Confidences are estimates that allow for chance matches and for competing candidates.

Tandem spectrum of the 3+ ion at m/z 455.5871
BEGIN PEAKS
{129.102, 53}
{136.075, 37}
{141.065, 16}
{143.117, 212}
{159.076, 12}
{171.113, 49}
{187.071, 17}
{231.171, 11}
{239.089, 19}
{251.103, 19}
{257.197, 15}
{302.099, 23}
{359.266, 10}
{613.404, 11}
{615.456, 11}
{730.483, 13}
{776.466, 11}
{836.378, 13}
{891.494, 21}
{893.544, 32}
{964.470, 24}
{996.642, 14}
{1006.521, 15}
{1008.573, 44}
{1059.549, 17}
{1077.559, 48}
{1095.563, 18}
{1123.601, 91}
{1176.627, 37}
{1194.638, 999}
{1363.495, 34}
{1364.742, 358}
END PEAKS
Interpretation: GIADDYDKKKLV
Probability correct: 99%
Elemental formula: C61H101N15O20 | Calculated monoisotopic mass: 1363.7347 Da | Error: +3.5 ppm | Share of listed intensity explained: 86% | Bond coverage: 8 of 11 | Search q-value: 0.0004 | Order taken from the database: G1-I2, L11-V12
Assigned peaks: imm. Y = 136.075, a2 = 143.117, internal AD-28 = 159.076, b2 = 171.113, internal AD = 187.071, y2 = 231.171, internal KK = 257.197, internal ADD = 302.099, y3 = 359.266, y5 = 615.456, y6 = 730.483, y7 = 893.544, y8 = 1008.573, y9 = 1123.601, y10-18 = 1176.627, y10 = 1194.638, precursor = 1364.742

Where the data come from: This one is from Homo sapiens. Sample conditions: run type: fraction series; strain: SK-N-MC expressing HLA-A*02:01; material: cells; health: Ewing sarcoma; treatment: untreated; extract: HLA class I peptides (bb7.2 immunoprecipitation); fraction: 6. Was there a digestion step? No, the peptides were measured without protease treatment. Instrument of acquisition: Orbitrap Fusion.